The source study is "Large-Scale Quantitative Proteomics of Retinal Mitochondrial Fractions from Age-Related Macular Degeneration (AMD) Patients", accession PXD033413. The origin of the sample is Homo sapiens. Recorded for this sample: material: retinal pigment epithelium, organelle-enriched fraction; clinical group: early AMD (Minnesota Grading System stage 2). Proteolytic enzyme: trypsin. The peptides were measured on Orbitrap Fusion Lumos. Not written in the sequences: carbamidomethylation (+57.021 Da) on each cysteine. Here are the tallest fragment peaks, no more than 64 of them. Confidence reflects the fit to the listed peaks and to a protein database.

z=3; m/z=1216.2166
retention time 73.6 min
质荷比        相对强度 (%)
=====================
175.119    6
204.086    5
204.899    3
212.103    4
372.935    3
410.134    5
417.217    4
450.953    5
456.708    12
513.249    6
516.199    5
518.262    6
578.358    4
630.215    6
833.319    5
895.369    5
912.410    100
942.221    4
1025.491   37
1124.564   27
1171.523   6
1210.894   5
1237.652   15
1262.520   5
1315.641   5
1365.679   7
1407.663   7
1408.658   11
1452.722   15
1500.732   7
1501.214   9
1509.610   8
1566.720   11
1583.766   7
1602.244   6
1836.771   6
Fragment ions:
mz,ion
175.119,y1
417.217,y3
518.262,y4
912.410,y7
456.708,y7++
1025.491,y8
513.249,y8++
1124.564,y9
1237.652,y10
1365.679,y11
1452.722,y12
1583.766,y13
1407.663,y24++
1500.732,y26++
516.199,b6
833.319,b9
1509.610,b15
1836.771,b18
895.369,y7-NH3
1566.720,y13-NH3
630.215,b7-NH3
212.103,NP internal
Candidate: AGNDSAMADGEGYRNPTEVQMSQLVLPCHTNQR [very likely]
Mods: only the fixed ones
Elemental formula: C148H236N48O54S3
Precursor mass error: -2.2 ppm
Bond coverage: 15 of 32
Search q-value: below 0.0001
Source protein: Acyl-coenzyme A thioesterase 11 (ACOT11, Q8WXI4)
Neutral mass: 3645.628 Da